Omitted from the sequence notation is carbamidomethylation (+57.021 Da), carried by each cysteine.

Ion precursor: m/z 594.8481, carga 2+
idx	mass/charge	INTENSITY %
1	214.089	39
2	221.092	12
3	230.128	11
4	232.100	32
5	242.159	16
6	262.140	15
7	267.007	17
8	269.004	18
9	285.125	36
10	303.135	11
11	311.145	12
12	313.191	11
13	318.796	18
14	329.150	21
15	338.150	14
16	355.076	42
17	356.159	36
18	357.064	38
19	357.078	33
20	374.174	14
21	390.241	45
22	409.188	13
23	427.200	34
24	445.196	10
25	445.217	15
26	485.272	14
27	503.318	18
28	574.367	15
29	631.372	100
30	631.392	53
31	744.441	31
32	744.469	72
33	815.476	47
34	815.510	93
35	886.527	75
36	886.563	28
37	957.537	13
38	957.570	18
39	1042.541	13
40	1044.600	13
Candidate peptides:
- SGSAAALGAIKDK 99%
Modified residues: none
Formula: C50H89N15O18
Theoretical neutral mass: 1187.6510 Da
Precursor error: +25.8 ppm
Explained intensity: 60%
Backbone bonds with an ion: 11 of 12
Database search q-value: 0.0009
Source protein: 43 kDa cement protein 1 (A0A1P8YQF5)
Observed mass: 1187.682 Da
Fragment annotation: 214.089 (b3-H2O+) | 232.100 (b3+) | 262.140 (y2+) | 285.125 (b4-H2O+) | 303.135 (b4+) | 313.191 (internal-AALG) | 356.159 (b5-H2O+) | 374.174 (b5+) | 390.241 (y3+) | 427.200 (b6-H2O+) | 445.196 (b6+) | 503.318 (y4+) | 574.367 (y5+) | 631.372 (y6+) | 744.469 (y7+) | 815.510 (y8+) | 886.527 (y9+) | 957.570 (y10+) | 1042.541 (b12+) | 1044.600 (y11+)

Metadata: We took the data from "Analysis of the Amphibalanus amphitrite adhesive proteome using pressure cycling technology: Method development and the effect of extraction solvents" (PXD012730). organism=Amphibalanus amphitrite. Conditions of this sample: material: adhesive (gummy glue). The digesting enzyme was trypsin. Instrument: TripleTOF 5600.